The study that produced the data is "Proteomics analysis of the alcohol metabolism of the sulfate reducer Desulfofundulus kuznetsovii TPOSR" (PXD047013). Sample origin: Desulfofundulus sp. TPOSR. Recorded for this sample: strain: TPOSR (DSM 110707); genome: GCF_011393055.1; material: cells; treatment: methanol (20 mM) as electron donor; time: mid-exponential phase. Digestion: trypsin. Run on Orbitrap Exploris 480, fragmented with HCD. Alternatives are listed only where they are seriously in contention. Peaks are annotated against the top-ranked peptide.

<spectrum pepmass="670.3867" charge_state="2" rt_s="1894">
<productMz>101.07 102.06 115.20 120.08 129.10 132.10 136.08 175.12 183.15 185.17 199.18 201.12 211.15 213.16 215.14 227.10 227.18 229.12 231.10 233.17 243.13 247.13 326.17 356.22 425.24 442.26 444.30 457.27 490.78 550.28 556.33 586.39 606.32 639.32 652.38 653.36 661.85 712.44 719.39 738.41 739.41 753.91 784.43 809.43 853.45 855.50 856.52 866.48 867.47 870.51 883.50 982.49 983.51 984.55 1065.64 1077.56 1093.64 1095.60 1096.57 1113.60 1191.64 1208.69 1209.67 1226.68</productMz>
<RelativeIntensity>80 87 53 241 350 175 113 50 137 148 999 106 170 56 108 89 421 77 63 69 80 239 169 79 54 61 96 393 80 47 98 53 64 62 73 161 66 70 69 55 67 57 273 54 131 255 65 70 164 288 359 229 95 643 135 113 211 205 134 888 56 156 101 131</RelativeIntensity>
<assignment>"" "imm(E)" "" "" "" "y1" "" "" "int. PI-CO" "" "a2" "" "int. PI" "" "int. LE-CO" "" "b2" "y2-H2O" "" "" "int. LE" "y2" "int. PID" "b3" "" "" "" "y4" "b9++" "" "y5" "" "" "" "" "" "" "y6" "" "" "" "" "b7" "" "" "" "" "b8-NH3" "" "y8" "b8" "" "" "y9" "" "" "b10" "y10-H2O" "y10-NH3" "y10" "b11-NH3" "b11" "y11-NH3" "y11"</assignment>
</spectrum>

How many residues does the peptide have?
12 residues long.

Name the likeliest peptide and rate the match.
LLENGTRVPIDL
Estimated confidence: firm, 99%

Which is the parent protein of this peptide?
Co-chaperonin GroES (groES, A0A6N7IMF2, Desulfofundulus thermobenzoicus), residues 47 to 58 (other genes whose proteins hold it: 1).

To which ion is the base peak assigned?
The identity of the m/z 199.18 peak is a2: the first 2 residues (LL), charge 1+, minus CO.